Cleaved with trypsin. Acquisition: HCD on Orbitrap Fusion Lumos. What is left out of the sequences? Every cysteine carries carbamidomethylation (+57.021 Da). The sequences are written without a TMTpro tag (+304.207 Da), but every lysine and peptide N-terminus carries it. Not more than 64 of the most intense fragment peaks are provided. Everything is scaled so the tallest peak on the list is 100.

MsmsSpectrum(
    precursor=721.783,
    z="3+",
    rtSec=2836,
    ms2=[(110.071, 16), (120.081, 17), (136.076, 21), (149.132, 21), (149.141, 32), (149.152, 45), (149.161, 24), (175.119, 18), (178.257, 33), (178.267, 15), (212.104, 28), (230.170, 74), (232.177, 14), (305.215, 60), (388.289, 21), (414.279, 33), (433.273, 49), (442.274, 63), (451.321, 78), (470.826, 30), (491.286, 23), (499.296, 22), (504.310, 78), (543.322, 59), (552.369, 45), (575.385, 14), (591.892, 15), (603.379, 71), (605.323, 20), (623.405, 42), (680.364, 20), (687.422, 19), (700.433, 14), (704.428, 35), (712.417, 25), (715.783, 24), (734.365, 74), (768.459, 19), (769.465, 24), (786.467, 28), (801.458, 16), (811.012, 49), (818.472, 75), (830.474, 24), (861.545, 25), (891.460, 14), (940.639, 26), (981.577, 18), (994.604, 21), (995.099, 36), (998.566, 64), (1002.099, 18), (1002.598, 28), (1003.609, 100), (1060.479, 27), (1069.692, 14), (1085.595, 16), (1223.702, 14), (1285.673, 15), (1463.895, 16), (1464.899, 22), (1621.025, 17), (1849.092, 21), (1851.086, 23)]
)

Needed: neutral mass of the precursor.
In daltons, 2162.327, from (m/z − 1.00728) × 3.

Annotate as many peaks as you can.
ion	m/z
imm. H	110.071
intact tag	305.215
a1	414.279
b1	442.274
y1	451.321
y3^2	470.826
b6^2	491.286
b2	543.322
y5^2	591.892
y7-17^2	704.428
precursor-18^3	715.783
y9^2	811.012
y10^2	861.545
y3	940.639
b6	981.577
y4	1069.692
b8	1223.702
y9	1621.025

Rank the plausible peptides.
#1 HTPVLELEGKK (prob. 99%)

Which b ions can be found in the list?
b1, b2, b6 and b8.

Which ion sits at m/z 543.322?
The signal at m/z 543.322 corresponds to b2, namely the first 2 residues (HT), charge 1+.